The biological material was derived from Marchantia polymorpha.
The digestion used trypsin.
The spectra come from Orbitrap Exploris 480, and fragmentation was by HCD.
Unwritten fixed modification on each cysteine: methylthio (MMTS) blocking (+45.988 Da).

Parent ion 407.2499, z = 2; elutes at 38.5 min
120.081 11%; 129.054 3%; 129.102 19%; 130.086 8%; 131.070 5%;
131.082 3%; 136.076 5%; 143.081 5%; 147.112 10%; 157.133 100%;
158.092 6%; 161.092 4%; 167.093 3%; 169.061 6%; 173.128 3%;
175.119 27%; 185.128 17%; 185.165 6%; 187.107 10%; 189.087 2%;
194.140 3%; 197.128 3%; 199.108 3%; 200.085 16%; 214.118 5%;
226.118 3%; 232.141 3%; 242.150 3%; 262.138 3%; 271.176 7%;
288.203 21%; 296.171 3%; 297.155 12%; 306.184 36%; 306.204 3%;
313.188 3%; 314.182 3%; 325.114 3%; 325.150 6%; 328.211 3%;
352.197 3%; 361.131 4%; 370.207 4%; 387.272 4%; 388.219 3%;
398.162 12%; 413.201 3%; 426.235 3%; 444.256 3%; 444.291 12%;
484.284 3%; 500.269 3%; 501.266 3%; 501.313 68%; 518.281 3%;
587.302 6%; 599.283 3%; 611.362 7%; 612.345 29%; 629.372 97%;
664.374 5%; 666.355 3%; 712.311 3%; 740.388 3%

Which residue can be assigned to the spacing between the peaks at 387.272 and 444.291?
They sit 57.019 apart, and that matches glycine (G) (residue mass 57.021).

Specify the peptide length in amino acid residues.
8 residues.

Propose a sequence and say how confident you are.
AIQGGVLR (0.99)

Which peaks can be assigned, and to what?
- a2, 157.13
- y1-NH3, 158.09
- y1, 175.12
- b2, 185.13
- int. GGV, 214.12
- int. IQ, 242.15
- y2-NH3, 271.18
- y2, 288.20
- b3, 313.19
- b4-H2O, 352.20
- b4, 370.21
- y3, 387.27
- y4, 444.29
- y5-NH3, 484.28
- y5, 501.31
- y6-NH3, 612.35
- y6, 629.37

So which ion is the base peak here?
m/z 157.133 is due to a2, that is, the first 2 residues (AI), charge 1+, minus CO.

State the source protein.
Uncharacterized protein (AXG93_1962s1700, A0A176WF98), residues 434 to 441.

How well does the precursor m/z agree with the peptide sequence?
Theoretical m/z = 407.2507, thus error = -2.0 ppm.

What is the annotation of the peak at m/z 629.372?
m/z 629.372 is due to y6, that is, the last 6 residues (QGGVLR), charge 1+.